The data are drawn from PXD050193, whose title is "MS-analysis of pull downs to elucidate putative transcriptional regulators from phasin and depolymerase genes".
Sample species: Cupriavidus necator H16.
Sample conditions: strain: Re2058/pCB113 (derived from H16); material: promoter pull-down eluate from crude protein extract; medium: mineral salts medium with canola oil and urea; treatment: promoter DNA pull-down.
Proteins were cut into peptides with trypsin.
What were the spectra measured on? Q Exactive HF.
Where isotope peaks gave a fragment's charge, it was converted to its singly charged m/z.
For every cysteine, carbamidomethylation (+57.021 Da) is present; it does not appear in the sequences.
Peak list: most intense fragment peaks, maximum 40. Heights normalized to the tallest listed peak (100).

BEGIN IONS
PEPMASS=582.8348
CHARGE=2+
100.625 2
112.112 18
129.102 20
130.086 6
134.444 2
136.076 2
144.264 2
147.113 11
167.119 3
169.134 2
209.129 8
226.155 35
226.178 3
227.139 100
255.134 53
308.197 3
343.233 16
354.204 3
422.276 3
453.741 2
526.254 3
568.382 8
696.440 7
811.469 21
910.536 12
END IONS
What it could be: {"[Delta:H(2)C(2)]-DLVDGAPKPVK": "medium"}
Measured neutral mass: 1163.655 Da
Explained peaks: 129.102 y1-H2O, 130.086 y1-NH3, 147.113 y1, 226.155 internal-PK, 227.139 a2, 255.134 b2, 343.233 y3, 354.204 b3, 422.276 internal-PKPV, 526.254 b5, 568.382 y5, 696.440 y7, 811.469 y8, 910.536 y9